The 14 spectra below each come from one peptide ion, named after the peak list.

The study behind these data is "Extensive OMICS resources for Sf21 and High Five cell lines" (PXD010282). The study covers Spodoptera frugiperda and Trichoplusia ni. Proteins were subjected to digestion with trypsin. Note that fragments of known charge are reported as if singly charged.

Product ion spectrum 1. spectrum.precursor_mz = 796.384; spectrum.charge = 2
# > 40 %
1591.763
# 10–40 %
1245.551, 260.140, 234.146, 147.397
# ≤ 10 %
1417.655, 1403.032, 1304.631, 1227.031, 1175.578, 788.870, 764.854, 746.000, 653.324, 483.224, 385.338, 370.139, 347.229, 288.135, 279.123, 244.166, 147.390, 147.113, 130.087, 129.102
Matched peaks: 147.113 y1 +K | 234.146 y2 +S | 347.229 y3 +L | 1304.631 y11 | 288.135 b2 +TW | 1245.551 b10 | 129.102 y1-H2O | 130.087 y1-NH3 | 260.140 a2 | 1591.763 parent
Proposed sequence: TWELERGEEDLSK [probable]
Order not shown by the fragments: T1-W2, E3-D10

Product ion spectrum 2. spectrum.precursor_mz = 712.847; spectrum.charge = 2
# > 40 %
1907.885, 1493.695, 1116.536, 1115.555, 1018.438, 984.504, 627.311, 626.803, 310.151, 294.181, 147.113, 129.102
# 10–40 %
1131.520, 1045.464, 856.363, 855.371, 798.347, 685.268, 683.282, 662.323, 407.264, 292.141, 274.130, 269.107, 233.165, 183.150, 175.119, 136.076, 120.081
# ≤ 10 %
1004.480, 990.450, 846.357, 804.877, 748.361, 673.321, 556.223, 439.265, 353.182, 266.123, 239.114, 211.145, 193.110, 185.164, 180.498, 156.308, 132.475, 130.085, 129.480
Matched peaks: 147.113 y1 +K | 294.181 y2 +F | 407.264 y3 +L | 984.504 y8 | 1115.555 y9 +M | 626.803 y10²⁺ +H | 310.151 b3 +ATH | 556.223 b5 +MD | 685.268 b6 +E | 798.347 b7 +L | 855.371 b8 +G | 1018.438 b9 +Y | 1131.520 b10 +L | 129.102 y1-H2O | 130.085 y1-NH3 | 292.141 b3-H2O | 239.114 int TH | 269.107 int HM | 120.081 immonium F | 136.076 immonium Y
Proposed sequence: ATHMDELGYLFK [secure]
Order not shown by the fragments: A1-T2

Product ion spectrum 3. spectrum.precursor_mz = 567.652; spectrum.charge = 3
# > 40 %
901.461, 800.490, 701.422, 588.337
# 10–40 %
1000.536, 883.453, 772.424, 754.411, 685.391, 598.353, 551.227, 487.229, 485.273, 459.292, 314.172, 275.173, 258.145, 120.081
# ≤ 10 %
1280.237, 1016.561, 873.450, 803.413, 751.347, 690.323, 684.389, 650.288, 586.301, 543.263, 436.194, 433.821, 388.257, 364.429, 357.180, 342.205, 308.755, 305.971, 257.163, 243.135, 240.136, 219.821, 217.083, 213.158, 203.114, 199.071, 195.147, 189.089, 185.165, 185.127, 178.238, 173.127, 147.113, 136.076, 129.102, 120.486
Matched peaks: 147.113 y1 +K | 275.173 y2 +Q | 388.257 y3 +L | 459.292 y4 +A | 588.337 y5 +E | 701.422 y6 +I | 800.490 y7 +V | 1016.561 y9 +SE | 485.273 b4 | 598.353 b5 +L | 685.391 b6 +S | 772.424 b7 +S | 901.461 b8 +E | 1000.536 b9 +V | 129.102 y1-H2O | 257.163 y2-H2O | 258.145 y2-NH3 | 684.389 y6-NH3 | 342.205 y6-H2O²⁺ | 754.411 b7-H2O | 883.453 b8-H2O | 185.127 int AL | 185.165 int VI-CO | 189.089 int SE-CO | 199.071 int SE-H2O | 213.158 int VI | 217.083 int SE | 243.135 int EL | 314.172 int IEA | 357.180 int NEL
Proposed sequence: KNELLSSEVIEALQK [secure]
Order not shown by the fragments: K1-L4

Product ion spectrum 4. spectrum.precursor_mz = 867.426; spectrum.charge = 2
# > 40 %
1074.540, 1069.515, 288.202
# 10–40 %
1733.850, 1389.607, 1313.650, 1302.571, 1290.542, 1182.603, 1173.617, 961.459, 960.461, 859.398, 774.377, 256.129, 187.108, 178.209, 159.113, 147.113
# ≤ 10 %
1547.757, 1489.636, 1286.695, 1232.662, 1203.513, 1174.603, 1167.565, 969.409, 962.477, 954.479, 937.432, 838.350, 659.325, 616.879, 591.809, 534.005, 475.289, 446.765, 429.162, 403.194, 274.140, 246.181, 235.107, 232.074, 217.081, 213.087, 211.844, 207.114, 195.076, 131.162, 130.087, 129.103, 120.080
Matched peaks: 147.113 y1 +K | 246.181 y2 +V | 954.479 y8 | 1069.515 y9 +D | 1182.603 y10 +L | 591.809 y10²⁺ | 1313.650 y11 +M | 1547.757 y13 +SF | 774.377 y13²⁺ | 187.108 b2 +SV | 274.140 b3 +S | 1290.542 b11 | 1389.607 b12 +V | 129.103 y1-H2O | 130.087 y1-NH3 | 256.129 b3-H2O | 403.194 b4-H2O | 159.113 a2 | 1733.850 parent | 120.080 immonium F
Proposed sequence: SVSFMLDDHEEVVVK [secure]
Order not shown by the fragments: S1-V2, D8-E11

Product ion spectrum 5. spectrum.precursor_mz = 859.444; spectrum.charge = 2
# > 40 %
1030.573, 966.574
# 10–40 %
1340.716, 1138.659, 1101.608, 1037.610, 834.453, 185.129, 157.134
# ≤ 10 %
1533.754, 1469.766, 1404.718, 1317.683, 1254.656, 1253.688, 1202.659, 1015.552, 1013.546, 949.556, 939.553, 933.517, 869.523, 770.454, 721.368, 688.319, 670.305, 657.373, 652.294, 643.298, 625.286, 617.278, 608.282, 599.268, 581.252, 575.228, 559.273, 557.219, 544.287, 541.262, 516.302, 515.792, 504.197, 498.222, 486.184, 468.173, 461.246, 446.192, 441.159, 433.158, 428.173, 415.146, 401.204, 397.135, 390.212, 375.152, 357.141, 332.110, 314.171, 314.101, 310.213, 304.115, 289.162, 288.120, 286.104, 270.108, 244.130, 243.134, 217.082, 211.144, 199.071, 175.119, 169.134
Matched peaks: 175.119 y1 +R | 289.162 y2 +N | 390.212 y3 +T | 461.246 y4 +A | 608.282 y5 +M(ox) | 721.368 y6 +I | 834.453 y7 +L | 933.517 y8 +V | 1030.573 y9 +P | 515.792 y9²⁺ | 1101.608 y10 +A | 1202.659 y11 +T | 1317.683 y12 +D | 1404.718 y13 +S | 1533.754 y14 +E | 185.129 b2 +AL | 314.171 b3 +E | 401.204 b4 +S | 617.278 b6 +DT | 688.319 b7 +A | 544.287 y5-CH4SO | 657.373 y6-CH4SO | 770.454 y7-CH4SO | 869.523 y8-CH4SO | 966.574 y9-CH4SO | 1013.546 y9-NH3 | 1037.610 y10-CH4SO | 1138.659 y11-CH4SO | 1253.688 y12-CH4SO | 1340.716 y13-CH4SO | 1469.766 y14-CH4SO | 498.222 b5-H2O | 599.268 b6-H2O | 670.305 b7-H2O | 157.134 a2 | 199.071 int ES-H2O | 217.082 int ES | 243.134 int LE | 270.108 int DTA-H2O | 286.104 int SDT-H2O | 288.120 int DTA | 304.115 int SDT | 310.213 int PVL | 314.101 int ESD-H2O | 332.110 int ESD | 375.152 int SDTA | 433.158 int ESDT
Proposed sequence: ALESDTAPVLIM(ox)ATNR [secure]
Order not shown by the fragments: A1-L2

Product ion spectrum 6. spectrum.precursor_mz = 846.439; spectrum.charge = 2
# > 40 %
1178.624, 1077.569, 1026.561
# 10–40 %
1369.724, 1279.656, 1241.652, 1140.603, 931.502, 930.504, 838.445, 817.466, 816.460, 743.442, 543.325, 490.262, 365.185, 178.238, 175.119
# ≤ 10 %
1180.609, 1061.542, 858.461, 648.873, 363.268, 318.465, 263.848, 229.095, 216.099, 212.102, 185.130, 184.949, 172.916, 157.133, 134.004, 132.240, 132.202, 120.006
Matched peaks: 175.119 y1 +R | 490.262 y4 +SVE | 816.460 y8 | 930.504 y9 +N | 1077.569 y10 +F | 1178.624 y11 +T | 1279.656 y12 +T | 185.130 b2 +AL | 157.133 a2 | 216.099 int NT | 229.095 int NN | 931.502 y9 isotope
Proposed sequence: ALNNTTFNGGVISVER [secure]
Order not shown by the fragments: A1-L2, G9-I12, S13-E15

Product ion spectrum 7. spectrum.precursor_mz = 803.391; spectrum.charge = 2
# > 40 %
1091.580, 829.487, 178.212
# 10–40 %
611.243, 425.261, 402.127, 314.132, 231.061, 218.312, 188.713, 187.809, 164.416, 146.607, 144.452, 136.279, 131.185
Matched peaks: 829.487 y8 | 1091.580 y10 +FD | 231.061 b2 +DD | 402.127 b4 +GN
Proposed sequence: DDGNIFDPANLSSLK [probable]
Order not shown by the fragments: G3-N4, F6-D7, P8-K15

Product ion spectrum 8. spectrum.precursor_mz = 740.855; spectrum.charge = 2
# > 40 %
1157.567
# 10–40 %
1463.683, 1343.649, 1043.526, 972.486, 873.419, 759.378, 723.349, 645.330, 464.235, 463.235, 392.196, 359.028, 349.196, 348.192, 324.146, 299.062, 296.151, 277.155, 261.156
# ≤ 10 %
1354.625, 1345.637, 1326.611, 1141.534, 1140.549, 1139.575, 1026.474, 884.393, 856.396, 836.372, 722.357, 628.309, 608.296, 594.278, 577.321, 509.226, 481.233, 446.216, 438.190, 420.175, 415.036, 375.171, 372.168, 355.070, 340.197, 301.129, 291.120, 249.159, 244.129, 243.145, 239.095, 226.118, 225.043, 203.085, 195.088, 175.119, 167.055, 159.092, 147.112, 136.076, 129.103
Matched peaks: 175.119 y1 +R | 645.330 y6 | 759.378 y7 +N | 873.419 y8 +N | 972.486 y9 +V | 1043.526 y10 +A | 1157.567 y11 +N | 1343.649 y12 +W | 324.146 b2 +HW | 438.190 b3 +N | 509.226 b4 +A | 608.296 b5 +V | 836.372 b7 +NN | 628.309 y6-NH3 | 856.396 y8-NH3 | 1140.549 y11-NH3 | 1326.611 y12-NH3 | 420.175 b3-H2O | 296.151 a2 | 481.233 a4 | 301.129 int WN | 372.168 int WNA | 159.092 immonium W
Proposed sequence: HWNAVNNPSSQAR [secure]
Order not shown by the fragments: P8-A12

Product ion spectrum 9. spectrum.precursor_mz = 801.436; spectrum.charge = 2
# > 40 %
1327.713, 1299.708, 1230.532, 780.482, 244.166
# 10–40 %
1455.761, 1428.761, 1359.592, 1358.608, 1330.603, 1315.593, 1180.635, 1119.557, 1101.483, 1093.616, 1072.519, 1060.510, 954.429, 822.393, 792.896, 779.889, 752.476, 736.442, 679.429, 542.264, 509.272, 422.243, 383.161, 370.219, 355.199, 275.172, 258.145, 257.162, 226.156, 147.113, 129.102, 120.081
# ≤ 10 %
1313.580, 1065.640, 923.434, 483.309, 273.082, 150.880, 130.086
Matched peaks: 147.113 y1 +K | 275.172 y2 +Q | 422.243 y3 +F | 509.272 y4 +S | 822.393 y7 +PSE | 923.434 y8 +T | 1119.557 y10 +PV | 370.219 b4 | 483.309 b5 +I | 679.429 b7 +PV | 780.482 b8 +T | 1093.616 b11 +PSE | 1180.635 b12 +S | 1327.713 b13 +F | 1455.761 b14 +Q | 130.086 y1-NH3 | 257.162 y2-H2O | 258.145 y2-NH3 | 1428.761 y13-NH3 | 129.102 a2 | 752.476 a8 | 1299.708 a13 | 120.081 immonium F
Proposed sequence: VGGRIPVTPSESFQK [secure]
Order not shown by the fragments: V1-R4, P6-V7, P9-E11

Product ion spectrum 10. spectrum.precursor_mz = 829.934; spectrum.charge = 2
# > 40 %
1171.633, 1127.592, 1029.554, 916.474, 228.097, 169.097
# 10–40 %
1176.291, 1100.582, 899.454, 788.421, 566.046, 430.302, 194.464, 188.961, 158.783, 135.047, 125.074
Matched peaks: 430.302 y4 | 788.421 y7 +DNE | 916.474 y8 +Q | 1029.554 y9 +I | 1100.582 y10 +A | 1171.633 y11 +A | 899.454 y8-NH3 | 228.097 b3-H2O
Proposed sequence: SSALEAAIQDNELVAK [probable]
Order not shown by the fragments: S1-E5, D10-E12, L13-K16

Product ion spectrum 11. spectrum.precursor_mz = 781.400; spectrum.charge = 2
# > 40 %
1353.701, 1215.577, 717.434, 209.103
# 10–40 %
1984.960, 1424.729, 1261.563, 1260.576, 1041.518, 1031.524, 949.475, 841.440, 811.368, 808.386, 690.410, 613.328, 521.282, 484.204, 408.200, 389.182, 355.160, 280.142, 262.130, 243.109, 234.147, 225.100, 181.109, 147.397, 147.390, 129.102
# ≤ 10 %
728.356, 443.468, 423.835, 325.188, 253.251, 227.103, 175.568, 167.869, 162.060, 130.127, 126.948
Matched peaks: 234.147 y2 +SK | 613.328 y5 +HEL | 728.356 y6 +D | 841.440 y7 +L | 1041.518 y9 +AE | 1353.701 y12 +AQL | 1424.729 y13 +A | 209.103 b2 +HA | 280.142 b3 +A | 408.200 b4 +Q | 521.282 b5 +L | 949.475 b9 | 1215.577 b11 +HE | 129.102 y1-H2O | 262.130 b3-H2O | 181.109 a2
Proposed sequence: HAAQLAELDHELSK [secure]
Order not shown by the fragments: A6-E7, H10-E11, S13-K14

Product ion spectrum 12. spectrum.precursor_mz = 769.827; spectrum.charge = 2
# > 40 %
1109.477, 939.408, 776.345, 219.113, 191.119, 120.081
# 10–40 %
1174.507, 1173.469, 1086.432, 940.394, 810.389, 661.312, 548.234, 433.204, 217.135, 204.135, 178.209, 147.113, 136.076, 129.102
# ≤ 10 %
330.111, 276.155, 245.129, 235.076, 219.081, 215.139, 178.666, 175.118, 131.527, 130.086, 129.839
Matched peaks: 147.113 y1 +K | 204.135 y2 +G | 433.204 y4 +ND | 548.234 y5 +D | 661.312 y6 +L | 776.345 y7 +D | 939.408 y8 +Y | 1086.432 y9 +M(ox) | 1173.469 y10 +S | 219.113 b2 +FA | 129.102 y1-H2O | 130.086 y1-NH3 | 1109.477 y10-CH4SO | 191.119 a2 | 235.076 int SM(ox) | 120.081 immonium F | 136.076 immonium Y
Proposed sequence: FAFSM(ox)YDLDNDGK [secure]
Order not shown by the fragments: F1-A2, N10-D11

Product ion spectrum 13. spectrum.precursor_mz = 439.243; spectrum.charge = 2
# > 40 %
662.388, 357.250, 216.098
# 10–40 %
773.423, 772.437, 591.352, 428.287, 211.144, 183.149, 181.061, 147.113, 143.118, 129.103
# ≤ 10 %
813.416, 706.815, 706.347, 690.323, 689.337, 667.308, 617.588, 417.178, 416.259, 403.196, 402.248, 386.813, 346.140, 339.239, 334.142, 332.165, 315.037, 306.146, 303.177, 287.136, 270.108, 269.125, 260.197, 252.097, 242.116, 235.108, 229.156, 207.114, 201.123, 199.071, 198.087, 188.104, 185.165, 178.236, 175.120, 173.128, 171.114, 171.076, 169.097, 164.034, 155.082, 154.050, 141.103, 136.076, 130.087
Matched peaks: 147.113 y1 +K | 260.197 y2 +L | 357.250 y3 +P | 428.287 y4 +A | 591.352 y5 +Y | 662.388 y6 +A | 216.098 b2 +SQ | 287.136 b3 +A | 129.103 y1-H2O | 130.087 y1-NH3 | 339.239 y3-H2O | 773.423 y7-NH3 | 198.087 b2-H2O | 199.071 b2-NH3 | 269.125 b3-H2O | 270.108 b3-NH3 | 188.104 a2 | 141.103 int AP-CO | 169.097 int AP | 183.149 int PL-CO | 207.114 int AY-CO | 211.144 int PL | 235.108 int AY | 306.146 int AYA | 403.196 int AYAP | 136.076 immonium Y
Proposed sequence: SQAYAPLK [secure]
Order not shown by the fragments: S1-Q2

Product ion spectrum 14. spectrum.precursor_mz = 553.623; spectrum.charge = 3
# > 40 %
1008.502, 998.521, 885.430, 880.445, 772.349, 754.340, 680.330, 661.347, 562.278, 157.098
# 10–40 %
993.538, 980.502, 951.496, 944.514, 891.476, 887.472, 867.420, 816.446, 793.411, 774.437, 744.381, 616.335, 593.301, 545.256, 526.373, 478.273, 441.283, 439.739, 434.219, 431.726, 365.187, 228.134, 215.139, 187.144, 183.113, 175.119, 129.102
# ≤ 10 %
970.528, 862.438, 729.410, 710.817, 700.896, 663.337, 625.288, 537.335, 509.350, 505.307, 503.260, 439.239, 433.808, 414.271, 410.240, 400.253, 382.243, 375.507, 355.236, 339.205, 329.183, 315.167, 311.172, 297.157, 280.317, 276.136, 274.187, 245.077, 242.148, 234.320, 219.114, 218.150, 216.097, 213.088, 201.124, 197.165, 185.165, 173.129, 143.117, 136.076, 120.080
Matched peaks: 175.119 y1 +R | 274.187 y2 +V | 434.219 y3 +C(cam) | 562.278 y4 +Q | 661.347 y5 +V | 774.437 y6 +L | 700.896 y11²⁺ | 772.349 b6 | 885.430 b7 +I | 998.521 b8 +L | 545.256 y4-NH3 | 625.288 b5-H2O | 754.340 b6-H2O | 867.420 b7-H2O | 980.502 b8-H2O | 970.528 a8 | 228.134 int VQ | 245.077 int DE
Proposed sequence: EELRDEILVQC(cam)VR [secure]
Order not shown by the fragments: L3-E6